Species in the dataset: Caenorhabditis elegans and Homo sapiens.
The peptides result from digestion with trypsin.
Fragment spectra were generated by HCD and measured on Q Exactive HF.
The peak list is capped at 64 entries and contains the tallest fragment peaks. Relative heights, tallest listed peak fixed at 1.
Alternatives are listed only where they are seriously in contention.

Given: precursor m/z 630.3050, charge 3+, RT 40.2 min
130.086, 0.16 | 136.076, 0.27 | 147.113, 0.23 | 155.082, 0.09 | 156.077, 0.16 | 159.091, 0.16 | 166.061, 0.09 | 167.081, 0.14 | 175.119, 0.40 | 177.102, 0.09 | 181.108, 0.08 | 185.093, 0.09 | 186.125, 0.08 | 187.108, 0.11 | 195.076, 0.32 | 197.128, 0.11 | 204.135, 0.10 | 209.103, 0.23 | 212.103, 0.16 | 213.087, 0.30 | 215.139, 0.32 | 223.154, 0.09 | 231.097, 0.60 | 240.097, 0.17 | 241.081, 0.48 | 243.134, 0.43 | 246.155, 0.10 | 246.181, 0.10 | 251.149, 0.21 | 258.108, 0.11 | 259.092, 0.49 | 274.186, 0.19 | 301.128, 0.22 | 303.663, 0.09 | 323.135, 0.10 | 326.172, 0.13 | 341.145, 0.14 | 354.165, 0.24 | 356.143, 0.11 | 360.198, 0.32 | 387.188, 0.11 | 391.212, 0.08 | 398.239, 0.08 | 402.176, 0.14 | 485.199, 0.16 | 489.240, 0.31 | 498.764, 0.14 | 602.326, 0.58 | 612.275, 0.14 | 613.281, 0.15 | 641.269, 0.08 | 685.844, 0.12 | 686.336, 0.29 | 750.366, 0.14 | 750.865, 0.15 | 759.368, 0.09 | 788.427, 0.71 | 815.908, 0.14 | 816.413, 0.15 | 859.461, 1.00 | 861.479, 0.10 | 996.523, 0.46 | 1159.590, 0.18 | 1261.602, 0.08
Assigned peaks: y1+ 175.119, y2+ 246.155, y3+ 360.198, y4+ 489.240, y5+ 602.326, y6+ 788.427, y7+ 859.461, y8+ 996.523, y8++ 498.764, y9+ 1159.590, y12++ 759.368, y13++ 815.908, b2+ 259.092, y11-H2O++ 685.844, y11-NH3++ 686.336, y12-H2O++ 750.366, b2-H2O+ 241.081, b3-H2O+ 354.165, a2+ 231.097, int. HA-CO 181.108, int. HA 209.103, int. EL-CO 215.139, int. EQ-H2O 240.097, int. EL 243.134, int. EQ 258.108, int. YH 301.128, int. TYH 402.176, immonium Y 136.076, y12-H2O++ isotope 750.865, y13++ isotope 816.413
Call: EELEQTYHAK(+58.01)LENAR
Est. probability: 75%
Measured neutral mass: 1887.893 Da